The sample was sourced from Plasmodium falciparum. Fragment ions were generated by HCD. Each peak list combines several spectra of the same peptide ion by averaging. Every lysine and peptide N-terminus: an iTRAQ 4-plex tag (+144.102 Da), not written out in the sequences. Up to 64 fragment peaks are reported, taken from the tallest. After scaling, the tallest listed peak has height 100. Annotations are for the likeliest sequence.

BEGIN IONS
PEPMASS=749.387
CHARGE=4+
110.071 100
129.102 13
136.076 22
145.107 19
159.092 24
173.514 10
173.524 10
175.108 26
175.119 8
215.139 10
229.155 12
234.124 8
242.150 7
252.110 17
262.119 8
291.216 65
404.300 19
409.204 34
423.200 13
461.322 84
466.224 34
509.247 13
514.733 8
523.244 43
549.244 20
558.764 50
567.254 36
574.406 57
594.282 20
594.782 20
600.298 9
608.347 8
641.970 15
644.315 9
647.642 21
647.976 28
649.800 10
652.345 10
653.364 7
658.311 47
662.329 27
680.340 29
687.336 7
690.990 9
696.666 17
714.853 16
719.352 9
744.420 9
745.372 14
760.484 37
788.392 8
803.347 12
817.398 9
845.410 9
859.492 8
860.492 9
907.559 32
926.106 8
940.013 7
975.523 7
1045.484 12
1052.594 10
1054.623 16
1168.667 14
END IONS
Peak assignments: 291.216 is y(1)+ +K, 404.300 is y(2)+ +L, 461.322 is y(3)+ +G, 574.406 is y(4)+ +L, 760.484 is y(5)+ +W, 907.559 is y(6)+ +F, 1054.623 is y(7)+ +F, 1168.667 is y(8)+ +N, 653.364 is y(9)++ +H, 940.013 is y(14)++, 975.523 is y(15)++ +A, 423.200 is b(2)+ +YD, 567.254 is b(4)+ +GS, 680.340 is b(5)+ +I, 817.398 is b(6)+ +H, 409.204 is b(6)++, 466.224 is b(7)++ +N, 1045.484 is b(8)+ +N, 523.244 is b(8)++, 558.764 is b(9)++ +A, 594.282 is b(10)++ +A, 658.311 is b(11)++ +Q, 714.853 is b(12)++ +I, 788.392 is b(13)++ +F, 845.410 is b(14)++ +N, 647.642 is b(16)+++ +HN, 696.666 is b(17)+++ +F, 549.244 is b(4)-H2O+, 662.329 is b(5)-H2O+, 514.733 is b(8)-NH3++, 649.800 is b(11)-NH3++, 652.345 is a(5)+, 234.124 is internal FN-CO, 242.150 is internal QI, 252.110 is internal HN, 262.119 is internal FN, 110.071 is imm. H, 136.076 is imm. Y, 159.092 is imm. W, 145.107 is tag ion, 594.782 is b(10)++ M+1, 647.976 is b(16)+++ M+1
Possible sequences:
#1 YDGSIHNNAAQIFNHNFFWLGLK [high]
Molecular formula: C135[13C]6H200N36[15N]2O35; Theoretical neutral mass: 2993.5180 Da; Share of listed intensity explained: 82%; Cleavages seen: 20 of 22